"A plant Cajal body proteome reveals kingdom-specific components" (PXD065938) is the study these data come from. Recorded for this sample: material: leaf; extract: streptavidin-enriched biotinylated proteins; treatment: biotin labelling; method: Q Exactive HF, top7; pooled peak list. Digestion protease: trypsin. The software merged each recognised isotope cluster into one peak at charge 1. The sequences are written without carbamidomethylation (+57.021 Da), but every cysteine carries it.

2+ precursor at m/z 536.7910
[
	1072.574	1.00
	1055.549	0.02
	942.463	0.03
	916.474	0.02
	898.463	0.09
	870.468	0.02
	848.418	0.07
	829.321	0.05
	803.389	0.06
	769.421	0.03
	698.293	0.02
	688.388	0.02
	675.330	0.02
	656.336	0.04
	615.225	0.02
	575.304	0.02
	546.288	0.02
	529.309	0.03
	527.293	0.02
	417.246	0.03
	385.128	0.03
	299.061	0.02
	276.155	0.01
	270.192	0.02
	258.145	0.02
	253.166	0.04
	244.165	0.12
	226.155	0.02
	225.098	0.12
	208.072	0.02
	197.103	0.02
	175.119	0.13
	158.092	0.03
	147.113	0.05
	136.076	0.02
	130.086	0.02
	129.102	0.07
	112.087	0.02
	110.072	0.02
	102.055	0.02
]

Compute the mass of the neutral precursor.
The m/z less the proton mass (1.00728), all multiplied by 2, is 1071.567 Da.

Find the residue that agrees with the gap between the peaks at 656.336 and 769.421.
A gap of 113.085 fits leucine or isoleucine (L/I), residue mass 113.084.

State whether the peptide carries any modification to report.
No, nothing to report.

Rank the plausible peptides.
LRQEELER
Confidence: almost certain

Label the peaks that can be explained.
precursor (1072.574), y1 (175.119), b7 (898.463), y6 (803.389), b5 (656.336), b2-NH3 (253.166), y1-NH3 (158.092), b6 (769.421), y3 (417.246), y7-NH3 (942.463), b4 (527.293), y4 (546.288), a7 (870.468), b2 (270.192), immonium E (102.055), y5 (675.330), immonium R-NH3 (112.087)

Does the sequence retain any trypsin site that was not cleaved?
1: after R2.

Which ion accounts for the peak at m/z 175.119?
The ion y1 gives the peak at m/z 175.119; it corresponds to the last residue (R), charge 1+.

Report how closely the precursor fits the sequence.
The calculated m/z is 536.7909, so the error is +0.2 ppm.

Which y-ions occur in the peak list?
y1, y3, y4, y5 and y6.